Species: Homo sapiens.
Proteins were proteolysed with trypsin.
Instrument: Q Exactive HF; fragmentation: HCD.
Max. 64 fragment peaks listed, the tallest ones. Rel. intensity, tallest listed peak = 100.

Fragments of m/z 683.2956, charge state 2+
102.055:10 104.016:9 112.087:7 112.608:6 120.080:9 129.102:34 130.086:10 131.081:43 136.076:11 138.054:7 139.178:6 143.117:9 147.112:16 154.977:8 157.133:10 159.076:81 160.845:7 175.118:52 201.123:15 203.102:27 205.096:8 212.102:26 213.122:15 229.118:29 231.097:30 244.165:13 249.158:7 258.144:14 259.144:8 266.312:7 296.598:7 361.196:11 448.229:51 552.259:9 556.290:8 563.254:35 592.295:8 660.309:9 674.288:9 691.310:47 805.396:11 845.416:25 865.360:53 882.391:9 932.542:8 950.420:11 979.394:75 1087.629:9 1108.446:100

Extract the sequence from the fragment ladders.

A precursor at m/z 683.2956 with charge 2+ means a neutral mass of 1364.577 Da.

y series (read from the C-terminus; start 19.018, water plus a proton):
y1 175.118: +156.100 = R
y2 361.196: +186.078 = W
y3 448.229: +87.033 = S
y4 563.254: +115.025 = D
y5 691.310: +128.056 = Q
y? 865.360: +174.050 = a gap (could be A + C, or S + S, in either order)
y? 979.394: +114.034 = N
y? 1108.446: +129.052 = E
Taking the last y ion from MH+ leaves 257.14 = a gap (could be E + K, or R + T, in either order)

b ladder from the N-terminus, baseline proton = 1.007:
b2 159.076: +158.069 = a gap (could be A + S, or G + T, in either order)
b3 258.144: +99.068 = V

Putting the steps together: [158.069 Da]VEN[174.050 Da]QDSWR. This is not a full sequence.

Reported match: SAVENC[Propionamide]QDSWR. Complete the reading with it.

158.069 Da is SA, whose residues add up to 158.069.
174.050 Da is C[Propionamide], whose residues add up to 174.046.
Peptide mass: 1364.578 Da (calculated).

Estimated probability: 90%
Peak assignments: y1 (175.118) | y2 (361.196) | y3 (448.229) | y4 (563.254) | y5 (691.310) | y6 (865.360) | y7 (979.394) | y8 (1108.446) | b2 (159.076) | b3 (258.144) | a2 (131.081) | precursor-H2O++ (674.288) | int VE-CO (201.123) | int VE (229.118) | Imm-E (102.055) | Imm-R-NH3 (112.087)